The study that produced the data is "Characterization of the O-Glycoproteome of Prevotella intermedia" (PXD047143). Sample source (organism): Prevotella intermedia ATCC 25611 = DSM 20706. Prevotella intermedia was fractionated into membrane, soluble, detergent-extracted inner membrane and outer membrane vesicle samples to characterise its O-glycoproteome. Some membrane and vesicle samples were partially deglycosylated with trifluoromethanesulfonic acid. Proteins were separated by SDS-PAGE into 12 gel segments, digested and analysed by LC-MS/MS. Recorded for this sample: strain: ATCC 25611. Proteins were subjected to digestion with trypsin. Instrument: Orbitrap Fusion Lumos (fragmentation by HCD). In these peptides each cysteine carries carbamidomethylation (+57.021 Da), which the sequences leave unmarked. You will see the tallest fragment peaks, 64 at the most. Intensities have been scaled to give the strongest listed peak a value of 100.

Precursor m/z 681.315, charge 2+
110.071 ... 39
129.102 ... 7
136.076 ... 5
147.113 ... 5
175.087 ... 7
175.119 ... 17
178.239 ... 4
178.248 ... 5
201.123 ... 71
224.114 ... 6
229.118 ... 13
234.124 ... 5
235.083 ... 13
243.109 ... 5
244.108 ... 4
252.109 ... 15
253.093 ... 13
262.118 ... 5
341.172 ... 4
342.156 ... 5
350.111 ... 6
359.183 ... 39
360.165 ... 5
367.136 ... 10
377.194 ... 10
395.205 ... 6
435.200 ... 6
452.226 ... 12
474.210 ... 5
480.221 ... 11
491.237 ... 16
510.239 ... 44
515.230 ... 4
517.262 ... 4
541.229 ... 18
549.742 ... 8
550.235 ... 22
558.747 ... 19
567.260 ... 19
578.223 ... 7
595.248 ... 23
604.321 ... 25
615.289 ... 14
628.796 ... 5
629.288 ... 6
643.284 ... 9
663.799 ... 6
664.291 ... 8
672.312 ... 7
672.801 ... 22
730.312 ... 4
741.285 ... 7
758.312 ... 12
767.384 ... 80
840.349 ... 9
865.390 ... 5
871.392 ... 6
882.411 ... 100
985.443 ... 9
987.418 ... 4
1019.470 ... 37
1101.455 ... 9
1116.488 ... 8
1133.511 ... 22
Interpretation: DINHDYLNW(ox)R (confidence 90%)
Modified residues: oxidation on W9
Chemical formula: C60H84N18O19
Share of listed intensity explained: 79%
Backbone bonds with an ion: 8 of 9
Labelled peaks: {"y6": 882.411, "y5": 767.384, "a2": 201.123, "y7²⁺": 510.239, "y2-H2O": 359.183, "immonium H": 110.071, "y7": 1019.470, "y4": 604.321, "b5": 595.248, "parent-NH3²⁺": 672.801, "y8": 1133.511, "y8²⁺": 567.260, "y8-NH3²⁺": 558.747, "y1": 175.119, "y3": 491.237, "internal NH": 252.109, "y9-NH3²⁺": 615.289, "b2": 229.118, "internal HD": 253.093, "a4": 452.226, "b6": 758.312, "b4": 480.221, "internal NHD": 367.136, "y2": 377.194, "b8": 985.443, "y8-NH3": 1116.488, "b5-NH3": 578.223, "b6-NH3": 741.285, "parent-H2O²⁺": 672.312, "internal NH-CO": 224.114, "b7": 871.392, "y3-NH3": 474.210, "immonium Y": 136.076, "y6-NH3": 865.390, "y2-NH3": 360.165, "a6": 730.312}